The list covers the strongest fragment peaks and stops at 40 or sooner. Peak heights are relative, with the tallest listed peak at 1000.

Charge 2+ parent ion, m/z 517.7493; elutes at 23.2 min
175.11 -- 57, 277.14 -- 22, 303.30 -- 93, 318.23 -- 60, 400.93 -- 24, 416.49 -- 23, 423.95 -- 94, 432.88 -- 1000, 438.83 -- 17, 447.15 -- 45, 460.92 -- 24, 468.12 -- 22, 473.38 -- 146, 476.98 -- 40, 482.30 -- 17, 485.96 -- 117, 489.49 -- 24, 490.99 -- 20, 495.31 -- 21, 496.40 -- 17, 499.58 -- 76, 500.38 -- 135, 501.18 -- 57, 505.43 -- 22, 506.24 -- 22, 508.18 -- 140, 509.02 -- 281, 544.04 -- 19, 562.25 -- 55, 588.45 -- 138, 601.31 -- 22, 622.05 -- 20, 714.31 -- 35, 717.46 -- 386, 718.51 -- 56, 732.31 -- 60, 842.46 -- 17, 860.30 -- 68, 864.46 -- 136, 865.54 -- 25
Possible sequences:
* GLM(ox)EDGLQR (confident)
PTMs: oxidation on M3
Elemental formula: C41H71N13O16S
Theoretical neutral mass: 1033.4862 Da
Precursor error: -2.1 ppm
Matched intensity: 77%
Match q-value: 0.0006
From protein: Cadherin domain-containing protein (A0A8W8I371)
Species: Magallana gigas
Fragment assignments:
y1: 175.11
y2: 303.30
b3: 318.23
y3: 416.49
y7-H2O(2+): 423.95
y7(2+): 432.88
b4: 447.15
y4: 473.38
y8(2+): 489.49
prec-H2O(2+): 509.02
b5: 562.25
y5: 588.45
b6-H2O: 601.31
b7-H2O: 714.31
y6: 717.46
y6 13C: 718.51
b7: 732.31
b8-H2O: 842.46
b8: 860.30
y7: 864.46
y7 13C: 865.54

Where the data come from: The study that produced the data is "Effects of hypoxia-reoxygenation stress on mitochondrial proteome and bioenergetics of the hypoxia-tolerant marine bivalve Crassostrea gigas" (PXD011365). Biological source: Magallana gigas. Recorded for this sample: material: gill mitochondria. Enzyme used for proteolysis: trypsin. Method used for fragmentation: CID. Low-resolution MS/MS; allow 0.5 m/z on fragment masses.